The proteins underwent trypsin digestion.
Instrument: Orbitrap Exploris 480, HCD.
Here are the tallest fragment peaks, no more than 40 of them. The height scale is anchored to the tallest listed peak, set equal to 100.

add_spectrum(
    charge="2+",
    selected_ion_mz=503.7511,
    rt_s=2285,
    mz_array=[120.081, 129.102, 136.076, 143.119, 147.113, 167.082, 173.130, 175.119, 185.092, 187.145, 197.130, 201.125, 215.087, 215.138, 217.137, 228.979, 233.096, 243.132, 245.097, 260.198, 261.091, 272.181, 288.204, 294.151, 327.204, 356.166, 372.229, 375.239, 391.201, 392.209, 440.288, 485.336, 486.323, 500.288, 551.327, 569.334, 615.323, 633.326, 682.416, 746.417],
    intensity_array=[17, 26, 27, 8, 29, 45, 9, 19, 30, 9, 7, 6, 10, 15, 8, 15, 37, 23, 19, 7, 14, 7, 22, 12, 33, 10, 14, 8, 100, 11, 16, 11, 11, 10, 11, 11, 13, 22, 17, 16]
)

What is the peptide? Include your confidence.
1) EMIELPM[Oxidation]K (confidence 98%)

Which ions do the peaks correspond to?
ion	m/z
y1 +K	147.113
y2 +M[Oxidation]	294.151
y3 +P	391.201
y5 +EL	633.326
y6 +I	746.417
b2 +EM	261.091
y1-H2O	129.102
y3-CH4SO	327.204
y4-CH4SO	440.288
y5-CH4SO	569.334
y5-H2O	615.323
y6-CH4SO	682.416
b3-H2O	356.166
a2	233.096

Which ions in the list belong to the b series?
b2.